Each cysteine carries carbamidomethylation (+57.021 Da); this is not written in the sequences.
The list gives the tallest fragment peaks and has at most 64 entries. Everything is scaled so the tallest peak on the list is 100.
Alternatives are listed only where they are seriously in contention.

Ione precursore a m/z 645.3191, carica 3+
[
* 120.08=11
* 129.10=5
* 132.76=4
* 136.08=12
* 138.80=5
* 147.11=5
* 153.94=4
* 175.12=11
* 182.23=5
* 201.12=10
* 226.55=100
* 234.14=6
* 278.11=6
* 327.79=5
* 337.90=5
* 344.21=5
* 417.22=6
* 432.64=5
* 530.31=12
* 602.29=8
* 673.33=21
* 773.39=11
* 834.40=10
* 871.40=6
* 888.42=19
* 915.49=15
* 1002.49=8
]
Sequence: THSIYAPYIDQDLQNR (0.90)
Chemical formula: C85H128N24O28
Theoretical neutral mass: 1932.9330 Da
Precursor error: +1.3 ppm
Matched intensity: 31%
Observed mass: 1932.935 Da
Ion assignments:
| m/z | ion |
|---|---|
| 136.08 | imm. Y |
| 175.12 | y1 |
| 417.22 | y3 |
| 530.31 | y4 |
| 602.29 | b5 |
| 673.33 | b6 |
| 773.39 | y6 |
| 888.42 | y7 |

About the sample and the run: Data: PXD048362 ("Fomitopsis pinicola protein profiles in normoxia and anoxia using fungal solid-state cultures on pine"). The sample was prepared from Fomitopsis pinicola. The digestion used trypsin. Source instrument: Orbitrap Exploris 480.